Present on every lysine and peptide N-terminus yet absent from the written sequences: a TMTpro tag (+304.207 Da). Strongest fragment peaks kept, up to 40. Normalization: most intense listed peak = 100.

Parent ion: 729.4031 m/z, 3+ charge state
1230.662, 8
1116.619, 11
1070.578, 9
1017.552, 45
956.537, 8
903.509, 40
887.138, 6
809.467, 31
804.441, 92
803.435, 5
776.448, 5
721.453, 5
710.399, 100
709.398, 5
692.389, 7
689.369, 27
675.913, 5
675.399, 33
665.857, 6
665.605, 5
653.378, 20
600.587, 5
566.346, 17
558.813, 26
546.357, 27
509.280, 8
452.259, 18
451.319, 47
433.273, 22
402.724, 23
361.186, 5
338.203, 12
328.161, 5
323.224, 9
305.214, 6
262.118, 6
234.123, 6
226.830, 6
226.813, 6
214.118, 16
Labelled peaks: {"451.319": "y1 +K", "566.346": "y2 +D", "653.378": "y3 +S", "710.399": "y4 +G", "809.467": "y5 +V", "956.537": "y6 +F", "1070.578": "y7 +N", "433.273": "b1 +Q", "546.357": "b2 +I", "675.399": "b3 +E", "804.441": "b4 +E", "903.509": "b5 +V", "1017.552": "b6 +N", "1116.619": "b7 +V", "1230.662": "b8 +N", "692.389": "y4-H2O", "776.448": "a4", "214.118": "int(VN)", "234.123": "int(NF-CO)", "262.118": "int(NF)", "328.161": "int(NVN)", "361.186": "int(VNF)", "305.214": "tag ion"}
Best candidate: QIEEVNVNFVGSDK
Confidence in the match: 0.99
Not ruled out: none
Modified residues: only the fixed ones
Precursor mass error: -0.1 ppm
Intensity explained: 76%
Residues whose order the peaks leave open: none

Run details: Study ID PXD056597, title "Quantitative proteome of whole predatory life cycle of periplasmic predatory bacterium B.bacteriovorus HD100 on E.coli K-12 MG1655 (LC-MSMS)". Species of origin: Bdellovibrio bacteriovorus HD100. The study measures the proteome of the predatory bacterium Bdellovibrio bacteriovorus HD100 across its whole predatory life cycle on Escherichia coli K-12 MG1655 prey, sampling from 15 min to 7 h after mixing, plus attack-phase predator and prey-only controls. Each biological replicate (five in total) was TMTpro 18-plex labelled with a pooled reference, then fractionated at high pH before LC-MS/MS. The digest was prepared with trypsin. The instrument in this experiment was Orbitrap Fusion Lumos.